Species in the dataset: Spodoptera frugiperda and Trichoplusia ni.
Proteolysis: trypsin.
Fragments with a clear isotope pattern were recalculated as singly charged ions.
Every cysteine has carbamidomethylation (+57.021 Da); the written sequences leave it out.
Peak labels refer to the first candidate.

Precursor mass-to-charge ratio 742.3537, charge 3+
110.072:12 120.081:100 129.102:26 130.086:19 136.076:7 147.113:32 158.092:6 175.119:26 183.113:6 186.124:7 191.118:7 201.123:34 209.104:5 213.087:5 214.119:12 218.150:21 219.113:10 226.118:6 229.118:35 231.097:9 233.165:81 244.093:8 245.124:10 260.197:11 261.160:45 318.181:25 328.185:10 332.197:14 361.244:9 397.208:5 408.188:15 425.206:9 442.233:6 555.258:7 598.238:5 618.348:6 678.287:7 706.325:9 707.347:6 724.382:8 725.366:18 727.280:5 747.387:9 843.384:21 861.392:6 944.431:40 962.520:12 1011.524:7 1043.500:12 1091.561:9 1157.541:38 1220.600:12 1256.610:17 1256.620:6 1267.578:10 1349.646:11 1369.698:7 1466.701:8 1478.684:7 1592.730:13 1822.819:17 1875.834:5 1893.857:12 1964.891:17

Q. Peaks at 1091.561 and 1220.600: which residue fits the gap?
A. The observed gap, 129.039, agrees with the residue mass of glutamate (E), 129.043.

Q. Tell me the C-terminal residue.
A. K, that is, lysine.

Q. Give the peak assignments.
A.
147.11: y1+ +K
260.20: y2+ +I
361.24: y3+ +T
618.35: y5+ +QE
747.39: y6+ +E
962.52: y8+ +SK
1091.56: y9+ +E
1220.60: y10+ +E
1349.65: y11+ +E
1592.73: y13+ +NE
861.39: y14++ +E
1822.82: y15+ +T
1893.86: y16+ +A
1964.89: y17+ +A
261.16: b2+ +LF
332.20: b3+ +A
129.10: y1-H2O+
130.09: y1-NH3+
1875.83: y16-H2O+
233.17: a2+
191.12: int. FA-CO
213.09: int. TE-H2O
219.11: int. FA
231.10: int. TE
244.09: int. EN
120.08: F immonium

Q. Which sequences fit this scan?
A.
1) LFAATENEEEESKEQETIK, 99%

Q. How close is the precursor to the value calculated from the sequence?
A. Referenced to the computed m/z of 742.3534, the error is +0.4 ppm.